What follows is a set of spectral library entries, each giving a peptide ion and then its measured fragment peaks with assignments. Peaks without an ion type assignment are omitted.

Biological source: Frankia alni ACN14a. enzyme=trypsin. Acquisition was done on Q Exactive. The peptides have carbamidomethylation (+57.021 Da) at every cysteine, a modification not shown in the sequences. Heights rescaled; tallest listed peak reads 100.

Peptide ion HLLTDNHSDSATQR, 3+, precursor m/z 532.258
110.07 100 imm H
173.09 4 int. AT
175.12 23 y1
223.16 42 a2
251.15 44 b2
252.11 4 int. NH
346.22 9 b3-H2O
404.23 3 y3
416.21 3 b7++
451.21 4 y8++
475.26 3 y4
499.22 3 y9-H2O++
508.23 7 y9++
526.58 12 parent-NH3+++
562.29 26 y5
580.31 9 b5
607.75 3 y11-NH3++
616.27 7 y11++
664.30 16 y12-NH3++
672.81 22 y12++
677.32 20 y6
694.36 16 b6
720.84 6 y13-NH3++
729.35 10 y13++
764.35 36 y7
Estimated probability: 99%